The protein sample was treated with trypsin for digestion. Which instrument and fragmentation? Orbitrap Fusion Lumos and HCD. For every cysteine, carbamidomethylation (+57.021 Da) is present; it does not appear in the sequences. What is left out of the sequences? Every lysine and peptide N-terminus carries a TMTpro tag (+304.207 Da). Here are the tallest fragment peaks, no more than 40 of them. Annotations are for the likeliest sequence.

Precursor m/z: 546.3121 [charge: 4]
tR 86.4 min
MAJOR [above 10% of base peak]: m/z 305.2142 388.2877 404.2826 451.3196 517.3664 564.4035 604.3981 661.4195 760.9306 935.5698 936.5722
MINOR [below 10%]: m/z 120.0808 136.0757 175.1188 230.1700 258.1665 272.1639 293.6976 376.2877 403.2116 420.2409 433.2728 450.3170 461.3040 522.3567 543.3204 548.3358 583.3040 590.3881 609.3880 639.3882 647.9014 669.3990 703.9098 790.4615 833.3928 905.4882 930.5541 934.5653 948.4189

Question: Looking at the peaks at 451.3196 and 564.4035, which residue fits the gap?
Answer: Delta = 113.0839; match: leucine or isoleucine (L/I) (residue mass 113.0841).

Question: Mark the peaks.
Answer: 451.3196 is y1, 564.4035 is y2, 404.2826 is b1, 517.3664 is b2, 604.3981 is b3, 661.4195 is b4, 790.4615 is b5, 905.4882 is b6, 669.3990 is b7(2+), 590.3881 is y5-H3PO4(2+), 647.9014 is y6-H3PO4(2+), 703.9098 is b8-H3PO4(2+), 760.9306 is b9-H3PO4(2+), 376.2877 is a1, 548.3358 is int DK, 305.2142 is whole tag

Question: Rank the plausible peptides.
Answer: VLSGEDKS[Phospho]NIK
Chance of being right: 99%